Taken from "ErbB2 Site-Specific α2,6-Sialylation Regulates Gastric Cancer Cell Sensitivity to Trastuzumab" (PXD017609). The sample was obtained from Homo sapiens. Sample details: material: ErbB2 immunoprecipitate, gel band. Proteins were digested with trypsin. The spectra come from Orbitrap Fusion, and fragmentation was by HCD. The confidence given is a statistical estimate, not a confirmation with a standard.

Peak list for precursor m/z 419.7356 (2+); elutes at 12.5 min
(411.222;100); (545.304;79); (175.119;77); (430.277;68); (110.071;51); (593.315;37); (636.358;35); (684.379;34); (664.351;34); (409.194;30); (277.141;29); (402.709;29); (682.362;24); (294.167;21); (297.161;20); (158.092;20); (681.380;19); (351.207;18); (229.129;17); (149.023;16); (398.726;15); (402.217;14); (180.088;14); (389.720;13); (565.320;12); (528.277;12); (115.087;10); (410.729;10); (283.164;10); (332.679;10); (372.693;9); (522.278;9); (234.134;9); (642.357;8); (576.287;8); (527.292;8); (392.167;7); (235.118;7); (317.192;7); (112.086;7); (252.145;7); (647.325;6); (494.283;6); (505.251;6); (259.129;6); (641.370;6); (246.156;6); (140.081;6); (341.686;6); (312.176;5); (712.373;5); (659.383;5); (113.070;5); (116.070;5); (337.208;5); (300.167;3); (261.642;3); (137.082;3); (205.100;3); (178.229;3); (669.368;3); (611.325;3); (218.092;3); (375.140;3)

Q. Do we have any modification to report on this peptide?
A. No modifications to list.

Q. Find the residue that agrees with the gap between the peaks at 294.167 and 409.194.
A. gap=115.027; residue=aspartate (D); residue mass=115.027

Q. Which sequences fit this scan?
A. HRDLAAR - very high, 99%

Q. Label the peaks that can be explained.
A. 110.07 is H immonium; 112.09 is R-NH3 immonium; 158.09 is y1-NH3; 175.12 is y1; 229.13 is y2-NH3; 246.16 is y2; 261.64 is b4++; 277.14 is b2-NH3; 294.17 is b2; 297.16 is b5++; 300.17 is y3-NH3; 317.19 is y3; 332.68 is b6++; 351.21 is y6++; 392.17 is b3-NH3; 409.19 is b3; 410.73 is parent-H2O++; 411.22 is parent-NH3++; 430.28 is y4; 494.28 is a4; 505.25 is b4-NH3; 522.28 is b4; 527.29 is y5-H2O; 528.28 is y5-NH3; 545.30 is y5; 565.32 is a5; 576.29 is b5-NH3; 593.32 is b5; 636.36 is a6; 647.33 is b6-NH3; 664.35 is b6; 684.38 is y6-NH3